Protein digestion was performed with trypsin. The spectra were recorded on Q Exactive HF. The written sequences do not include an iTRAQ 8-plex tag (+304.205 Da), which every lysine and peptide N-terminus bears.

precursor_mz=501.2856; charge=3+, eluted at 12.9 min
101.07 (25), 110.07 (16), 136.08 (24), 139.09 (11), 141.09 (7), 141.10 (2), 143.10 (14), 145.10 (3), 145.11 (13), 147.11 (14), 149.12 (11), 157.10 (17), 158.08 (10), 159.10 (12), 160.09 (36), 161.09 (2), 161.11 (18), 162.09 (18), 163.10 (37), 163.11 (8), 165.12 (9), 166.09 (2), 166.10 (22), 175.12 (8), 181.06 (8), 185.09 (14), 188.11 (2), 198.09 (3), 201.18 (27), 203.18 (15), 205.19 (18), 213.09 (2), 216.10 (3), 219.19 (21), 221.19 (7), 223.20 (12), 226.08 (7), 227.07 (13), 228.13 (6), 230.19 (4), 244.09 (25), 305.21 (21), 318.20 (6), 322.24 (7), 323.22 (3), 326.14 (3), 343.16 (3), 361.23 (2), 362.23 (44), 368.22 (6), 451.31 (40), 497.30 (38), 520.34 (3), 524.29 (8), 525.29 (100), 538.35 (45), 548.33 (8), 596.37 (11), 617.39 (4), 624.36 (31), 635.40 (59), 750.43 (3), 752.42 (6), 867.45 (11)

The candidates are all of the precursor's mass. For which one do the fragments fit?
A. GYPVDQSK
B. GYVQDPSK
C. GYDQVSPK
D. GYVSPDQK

B. Matched b and y ion counts: 4 for A, 10 for B, 6 for C and 4 for D.

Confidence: confident, 99%
Peaks accounted for: imm. Q at 101.07; imm. Y at 136.08; internal PS-CO at 157.10; internal PS at 185.09; internal DP at 213.09; internal QD-CO at 216.10; internal VQ at 228.13; internal QD at 244.09; cleaved tag at 305.21; y3++ at 318.20; internal VQD at 343.16; b1 at 362.23; y1 at 451.31; a2 at 497.30; y2-H2O at 520.34; b2 at 525.29; y2 at 538.35; a3 at 596.37; y3-H2O at 617.39; b3 at 624.36; y3 at 635.40; y4 at 750.43; b4 at 752.42; b5 at 867.45